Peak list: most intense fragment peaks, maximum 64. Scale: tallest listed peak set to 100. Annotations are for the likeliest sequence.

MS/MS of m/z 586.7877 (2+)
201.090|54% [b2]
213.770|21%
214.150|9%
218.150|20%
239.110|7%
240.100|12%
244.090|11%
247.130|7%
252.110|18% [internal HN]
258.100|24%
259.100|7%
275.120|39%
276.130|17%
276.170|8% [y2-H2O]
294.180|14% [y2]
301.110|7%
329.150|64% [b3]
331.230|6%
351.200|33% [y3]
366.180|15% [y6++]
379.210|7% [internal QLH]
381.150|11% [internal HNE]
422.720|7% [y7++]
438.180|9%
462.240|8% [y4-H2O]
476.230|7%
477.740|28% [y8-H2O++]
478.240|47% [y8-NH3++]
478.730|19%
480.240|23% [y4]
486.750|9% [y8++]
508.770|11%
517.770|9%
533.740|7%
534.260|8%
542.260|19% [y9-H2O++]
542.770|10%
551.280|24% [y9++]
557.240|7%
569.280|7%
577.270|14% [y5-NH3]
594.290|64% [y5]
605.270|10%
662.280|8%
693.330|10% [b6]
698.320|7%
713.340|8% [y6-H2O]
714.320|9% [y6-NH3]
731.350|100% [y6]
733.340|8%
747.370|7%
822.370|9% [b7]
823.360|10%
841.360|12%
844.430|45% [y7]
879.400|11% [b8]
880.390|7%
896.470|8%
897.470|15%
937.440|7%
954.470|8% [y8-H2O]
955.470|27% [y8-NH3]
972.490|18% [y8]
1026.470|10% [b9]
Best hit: AEQLHNEGFK
Match probability: 99%
Chemical formula: C51H77N15O17 | Calculated mass: 1171.5622 Da | Matched intensity: 66% | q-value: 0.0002 | From protein: Carbamoyl-phosphate synthase [ammonia], mitochondrial (Cps1, P07756) | Residues: 1378-1387 | Taxon: Rattus norvegicus | Specificity: one end was not made by the enzyme

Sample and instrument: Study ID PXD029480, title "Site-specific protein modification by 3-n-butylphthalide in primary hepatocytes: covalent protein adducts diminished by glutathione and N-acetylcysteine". The biological source of the sample is Rattus norvegicus. enzyme=trypsin. Spectrometer: Q Exactive HF-X.